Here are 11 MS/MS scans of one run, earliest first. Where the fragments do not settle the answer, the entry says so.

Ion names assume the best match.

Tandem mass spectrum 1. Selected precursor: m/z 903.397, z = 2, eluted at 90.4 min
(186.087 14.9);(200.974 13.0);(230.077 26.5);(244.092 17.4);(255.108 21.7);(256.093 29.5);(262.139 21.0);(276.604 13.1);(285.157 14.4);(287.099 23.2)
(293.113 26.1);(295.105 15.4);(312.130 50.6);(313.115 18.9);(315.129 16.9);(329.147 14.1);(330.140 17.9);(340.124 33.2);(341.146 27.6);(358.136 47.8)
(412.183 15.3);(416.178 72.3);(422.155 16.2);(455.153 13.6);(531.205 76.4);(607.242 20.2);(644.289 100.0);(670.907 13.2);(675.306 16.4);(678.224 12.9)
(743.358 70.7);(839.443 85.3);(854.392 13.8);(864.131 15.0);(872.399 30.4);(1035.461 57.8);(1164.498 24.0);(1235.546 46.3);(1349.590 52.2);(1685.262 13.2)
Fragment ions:
mz,ion
186.087,int. NA
230.077,b(3)
244.092,int. DGA
262.139,y(2)
285.157,int. AVN
287.099,b(4)
293.113,int. EY
315.129,int. NAE
330.140,a(5)
340.124,b(5)-H2O
341.146,y(3)-H2O
358.136,b(5)
416.178,y(4)
422.155,int. EYE
531.205,y(5)
644.289,y(6)
743.358,y(7)
854.392,y(8)-H2O
872.399,y(8)
1035.461,y(9)
1164.498,y(10)
1235.546,y(11)
1349.590,y(12)
Candidate peptides:
  GGDGAVNAEYEVIDGD[-18.0106]DK - 85%
Protein match: Chaperone protein DnaK (dnaK, Q8KEP3)
Protein positions: 616-633
Precursor neutral mass: 1804.779 Da
Residues the ladder does not order: G1-D3, G15-D16, D17-K18

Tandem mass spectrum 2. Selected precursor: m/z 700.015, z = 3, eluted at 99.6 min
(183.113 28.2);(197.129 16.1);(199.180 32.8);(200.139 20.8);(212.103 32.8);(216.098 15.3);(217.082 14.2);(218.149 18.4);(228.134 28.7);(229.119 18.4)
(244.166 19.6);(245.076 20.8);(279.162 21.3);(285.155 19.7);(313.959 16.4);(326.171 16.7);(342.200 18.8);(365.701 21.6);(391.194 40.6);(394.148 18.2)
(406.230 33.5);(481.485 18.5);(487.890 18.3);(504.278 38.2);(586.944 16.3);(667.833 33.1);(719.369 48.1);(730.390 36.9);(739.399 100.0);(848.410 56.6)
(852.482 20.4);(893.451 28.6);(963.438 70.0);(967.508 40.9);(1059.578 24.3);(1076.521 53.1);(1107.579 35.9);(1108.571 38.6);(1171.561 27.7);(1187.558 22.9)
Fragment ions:
mz,ion
365.701,b(6)(2+)
391.194,y(3)
504.278,y(4)
719.369,y(6)
730.390,b(6)
848.410,y(7)
893.451,b(7)
963.438,y(8)
1076.521,y(9)
1187.558,y(10)-NH3
Candidate peptides:
  KIM[+15.9949]INNYQLDESQISER as its M+1 isotope - 99%
Protein match: ExbD/TolR family protein (CT0634, Q8KEQ2)
Protein positions: 68-84
Precursor neutral mass: 2097.023 Da (M+1 peak)
Residues the ladder does not order: K1-N6, S12-Q13, S15-R17

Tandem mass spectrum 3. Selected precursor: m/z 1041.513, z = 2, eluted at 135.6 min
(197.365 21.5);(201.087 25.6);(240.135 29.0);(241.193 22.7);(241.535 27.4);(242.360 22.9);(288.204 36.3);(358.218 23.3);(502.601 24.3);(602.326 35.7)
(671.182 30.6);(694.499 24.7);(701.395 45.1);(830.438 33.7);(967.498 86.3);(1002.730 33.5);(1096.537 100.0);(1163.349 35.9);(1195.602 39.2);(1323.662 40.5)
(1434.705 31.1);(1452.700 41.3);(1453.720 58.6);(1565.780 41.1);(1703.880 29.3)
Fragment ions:
mz,ion
201.087,int. AE
240.135,b(3)-H2O
288.204,y(2)
602.326,y(5)
701.395,y(6)
830.438,y(7)
967.498,y(8)
1096.537,y(9)
1195.602,y(10)
1323.662,y(11)
1434.705,y(12)-H2O
1452.700,y(12)
1565.780,y(13)
Candidate peptides:
  VSAEELEQVEHEVNAEIR as its M+1 isotope - 99%
Protein match: Alanine--tRNA ligase (alaS, Q8KG04)
Protein positions: 609-626
Precursor neutral mass: 2081.011 Da (M+1 peak)
Residues the ladder does not order: V1-E5, N14-E16, I17-R18

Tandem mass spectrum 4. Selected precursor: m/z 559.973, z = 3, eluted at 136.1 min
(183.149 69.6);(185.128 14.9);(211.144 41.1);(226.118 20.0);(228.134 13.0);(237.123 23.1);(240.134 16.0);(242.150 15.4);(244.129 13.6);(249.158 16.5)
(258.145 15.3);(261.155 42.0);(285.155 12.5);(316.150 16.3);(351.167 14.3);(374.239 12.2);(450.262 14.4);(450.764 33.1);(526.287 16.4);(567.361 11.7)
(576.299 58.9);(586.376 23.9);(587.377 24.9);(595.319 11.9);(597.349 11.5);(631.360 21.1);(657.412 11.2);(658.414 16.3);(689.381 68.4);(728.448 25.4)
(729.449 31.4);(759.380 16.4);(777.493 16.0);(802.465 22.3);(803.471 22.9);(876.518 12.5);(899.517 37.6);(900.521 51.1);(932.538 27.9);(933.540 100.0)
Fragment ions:
mz,ion
228.134,b(3)
240.134,int. GVT-H2O
244.129,y(2)-NH3
258.145,int. GVT
261.155,y(2)
285.155,int. QGV
316.150,int. ISD
374.239,y(3)
450.262,y(8)(2+)
450.764,y(8)(2+) 13C
526.287,int. PLISD
576.299,y(5)
595.319,b(7)-H2O
689.381,y(6)
802.465,y(7)
803.471,y(7) 13C
899.517,y(8)
900.521,y(8) 13C
Candidate peptides:
  GGIQGVTYPLISDINK as its M+3 isotope - 90%
Protein match: Thioredoxin peroxidase (CT1492, Q8KCD0)
Protein positions: 93-108
Precursor neutral mass: 1676.897 Da (M+3 peak)
Residues the ladder does not order: G1-I3, Q4-Y8, S12-D13, N15-K16

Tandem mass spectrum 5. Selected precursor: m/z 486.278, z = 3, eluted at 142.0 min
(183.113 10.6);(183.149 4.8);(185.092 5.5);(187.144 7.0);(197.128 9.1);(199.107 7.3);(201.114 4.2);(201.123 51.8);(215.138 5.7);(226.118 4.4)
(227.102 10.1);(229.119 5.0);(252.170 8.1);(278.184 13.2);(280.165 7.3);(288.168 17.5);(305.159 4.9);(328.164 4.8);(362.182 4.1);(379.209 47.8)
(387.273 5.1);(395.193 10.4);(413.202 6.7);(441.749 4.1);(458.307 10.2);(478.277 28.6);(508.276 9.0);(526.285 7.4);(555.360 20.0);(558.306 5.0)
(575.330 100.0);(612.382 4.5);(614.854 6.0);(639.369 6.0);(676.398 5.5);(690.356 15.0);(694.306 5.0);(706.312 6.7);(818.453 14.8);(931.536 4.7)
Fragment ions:
mz,ion
185.092,int. T[-18.0106]T
187.144,int. TL-CO
197.128,int. IT[-18.0106]
201.123,a(2)
215.138,int. TL
229.119,b(2)
288.168,y(5)(2+)
305.159,y(2)-NH3
362.182,y(3)-NH3
379.209,y(3)
395.193,b(4)-H2O
413.202,b(4)
441.749,b(8)(2+)
478.277,y(4)
508.276,b(5)-H2O
526.285,b(5)
558.306,y(5)-NH3
575.330,y(5)
614.854,y(11)(2+)
639.369,b(6)
690.356,y(6)
818.453,y(7)
931.536,y(8)
Candidate peptides:
  DIT[-18.0106]TLIKDPVGFR - 45%
  DITT[-18.0106]LIKDPVGFR - 45%
The doubt is over which residue is modified.
Protein match: Adenine phosphoribosyltransferase (apt, Q8KFM9)
Protein positions: 22-34
Precursor neutral mass: 1455.812 Da

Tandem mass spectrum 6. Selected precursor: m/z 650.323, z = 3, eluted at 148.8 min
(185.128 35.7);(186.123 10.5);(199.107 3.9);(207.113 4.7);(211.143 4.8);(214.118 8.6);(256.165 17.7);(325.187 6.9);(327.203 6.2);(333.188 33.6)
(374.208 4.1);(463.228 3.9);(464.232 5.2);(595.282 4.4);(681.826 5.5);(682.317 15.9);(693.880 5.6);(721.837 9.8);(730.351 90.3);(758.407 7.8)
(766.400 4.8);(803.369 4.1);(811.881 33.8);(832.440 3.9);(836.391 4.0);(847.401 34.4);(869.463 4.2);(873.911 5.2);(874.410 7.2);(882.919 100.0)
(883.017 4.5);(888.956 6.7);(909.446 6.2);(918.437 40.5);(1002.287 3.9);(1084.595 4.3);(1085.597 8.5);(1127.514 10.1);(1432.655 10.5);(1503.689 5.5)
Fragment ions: no ion series assigned
Candidate peptides: unidentified
Precursor neutral mass: 1947.947 Da

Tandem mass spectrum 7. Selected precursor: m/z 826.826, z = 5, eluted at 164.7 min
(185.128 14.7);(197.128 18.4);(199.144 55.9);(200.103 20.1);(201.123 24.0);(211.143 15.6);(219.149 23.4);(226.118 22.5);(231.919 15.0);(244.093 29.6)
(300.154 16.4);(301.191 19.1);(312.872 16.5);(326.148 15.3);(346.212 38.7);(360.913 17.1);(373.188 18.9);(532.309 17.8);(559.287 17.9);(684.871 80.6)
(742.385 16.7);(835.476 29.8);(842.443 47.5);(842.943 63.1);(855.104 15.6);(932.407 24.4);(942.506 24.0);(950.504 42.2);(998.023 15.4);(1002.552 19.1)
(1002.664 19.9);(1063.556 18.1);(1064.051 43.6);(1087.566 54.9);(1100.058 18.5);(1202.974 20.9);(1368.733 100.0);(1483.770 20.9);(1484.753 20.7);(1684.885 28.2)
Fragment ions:
mz,ion
185.128,int. AI
199.144,b(2)
200.103,int. AQ
201.123,int. TV
211.143,int. PL
226.118,int. PQ
244.093,int. AGD
300.154,int. DAI
301.191,y(5)(2+)
346.212,b(3)
373.188,int. PQF
532.309,b(5)
684.871,y(12)(2+)
742.385,y(13)(2+)
835.476,y(7)
842.443,y(15)(2+)
842.943,y(15)(2+) 13C
942.506,y(17)(2+)
950.504,y(8)
998.023,y(18)-NH3(2+)
1063.556,y(20)(2+)
1064.051,y(20)(2+) 13C
1087.566,y(9)
1368.733,y(12)
1483.770,y(13)
Candidate peptides:
  VVFVSPQFSSAQADAIAGDIGGQTVTVDPLAHDYAANLRK as its M+1 isotope - 85%
Protein match: Adhesion protein, putative (CT2106, Q8KAQ0)
Protein positions: 295-334
Precursor neutral mass: 4129.094 Da (M+1 peak)
Residues the ladder does not order: V4-S5, P6-I20, G21-Q23, T24-V25, T26-V27, P29-A31, Y34-A35, A36-K40

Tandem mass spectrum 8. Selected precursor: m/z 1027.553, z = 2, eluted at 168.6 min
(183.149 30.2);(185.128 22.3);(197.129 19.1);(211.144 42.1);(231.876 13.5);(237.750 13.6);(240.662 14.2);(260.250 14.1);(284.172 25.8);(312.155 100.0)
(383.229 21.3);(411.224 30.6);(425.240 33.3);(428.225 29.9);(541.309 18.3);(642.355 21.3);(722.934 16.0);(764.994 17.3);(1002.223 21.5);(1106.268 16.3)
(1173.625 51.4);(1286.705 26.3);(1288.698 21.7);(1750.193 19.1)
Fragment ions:
mz,ion
183.149,a(2)
197.129,int. PV
211.144,b(2)
284.172,y(2)
312.155,int. PVD
411.224,int. PVDV
425.240,b(4)
428.225,y(4)
541.309,y(5)
642.355,y(6)
1173.625,y(11)
1286.705,y(12)
Candidate peptides:
  IPVDVNELGVDFLTISGHK as its M+1 isotope - 90%
Protein match: cysteine desulfurase (iscS, Q8KB03)
Protein positions: 190-208
Precursor neutral mass: 2053.091 Da (M+1 peak)
Residues the ladder does not order: I1-P2, V3-D4, V5-E7, G9-L13, S16-G17, H18-K19

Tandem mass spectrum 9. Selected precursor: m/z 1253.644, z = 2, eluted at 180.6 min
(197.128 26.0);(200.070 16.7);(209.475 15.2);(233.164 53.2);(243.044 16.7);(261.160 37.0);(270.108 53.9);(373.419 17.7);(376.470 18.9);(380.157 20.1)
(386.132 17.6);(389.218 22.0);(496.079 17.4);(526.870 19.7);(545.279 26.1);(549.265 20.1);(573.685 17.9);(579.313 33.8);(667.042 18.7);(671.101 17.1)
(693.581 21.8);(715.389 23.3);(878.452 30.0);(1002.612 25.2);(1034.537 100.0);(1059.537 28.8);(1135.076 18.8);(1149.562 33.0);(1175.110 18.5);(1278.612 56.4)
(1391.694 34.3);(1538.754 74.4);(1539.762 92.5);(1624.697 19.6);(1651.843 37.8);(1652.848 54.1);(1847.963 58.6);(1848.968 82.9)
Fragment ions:
mz,ion
197.128,int. PV
233.164,a(2)
261.160,b(2)
270.108,int. PGD
389.218,b(3)
545.279,y(5)
579.313,int. PGDPVL
715.389,y(7)
878.452,y(8)
1034.537,y(10)
1149.562,y(11)
1278.612,y(12)
1391.694,y(13)
1538.754,y(14)
1539.762,y(14) 13C
1651.843,y(15)
1652.848,y(15) 13C
1847.963,y(17)
1848.968,y(17) 13C
Candidate peptides:
  FLQPGDPVLFIEDGVYAVQAGNR as its M+1 isotope - 99%
Protein match: DsrH protein (dsrH, Q8KE35)
Protein positions: 21-43
Precursor neutral mass: 2505.273 Da (M+1 peak)
Residues the ladder does not order: F1-L2, P4-D6, P7-V8, G14-V15, A17-V18, Q19-R23

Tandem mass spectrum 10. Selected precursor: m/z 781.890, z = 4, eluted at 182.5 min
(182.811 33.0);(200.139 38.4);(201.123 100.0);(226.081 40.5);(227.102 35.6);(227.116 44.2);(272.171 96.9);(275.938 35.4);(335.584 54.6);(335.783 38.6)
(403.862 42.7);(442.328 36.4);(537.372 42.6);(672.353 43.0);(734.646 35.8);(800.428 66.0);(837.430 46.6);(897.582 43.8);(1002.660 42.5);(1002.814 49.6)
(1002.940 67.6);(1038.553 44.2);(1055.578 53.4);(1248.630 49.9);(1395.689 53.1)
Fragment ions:
mz,ion
201.123,b(2)
272.171,y(2)
800.428,y(7)
1038.553,b(10)-NH3
1055.578,b(10)
1248.630,y(11)
1395.689,y(12)
Candidate peptides:
  SLLQVTVENAMEADQVFSTLM[+15.9949]GDKVEPR as its M+1 isotope - 60%
Precursor neutral mass: 3123.531 Da (M+1 peak)

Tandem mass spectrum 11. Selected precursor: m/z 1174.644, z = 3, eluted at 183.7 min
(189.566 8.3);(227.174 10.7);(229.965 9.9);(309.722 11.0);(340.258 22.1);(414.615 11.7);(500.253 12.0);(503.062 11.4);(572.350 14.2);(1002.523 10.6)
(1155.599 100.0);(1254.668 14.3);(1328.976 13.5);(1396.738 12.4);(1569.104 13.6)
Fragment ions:
mz,ion
227.174,b(2)
340.258,b(3)
572.350,y(6)
1155.599,y(11)
1254.668,y(12)
Candidate peptides:
  LILLNVIEPRPIAADM[+15.9949]TLNYVPLEEDLAAAAR as its M+1 isotope - 55%
Precursor neutral mass: 3520.910 Da (M+1 peak)

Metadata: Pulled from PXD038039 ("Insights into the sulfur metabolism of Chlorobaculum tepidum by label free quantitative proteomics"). Species of origin: Chlorobaculum tepidum TLS. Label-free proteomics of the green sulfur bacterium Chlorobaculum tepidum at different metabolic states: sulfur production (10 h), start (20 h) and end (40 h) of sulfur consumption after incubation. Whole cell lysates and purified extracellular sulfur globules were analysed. Recorded for this sample: material: whole cell lysate; time: 40 hours post incubation. Enzyme: trypsin. Fragmentation method: HCD.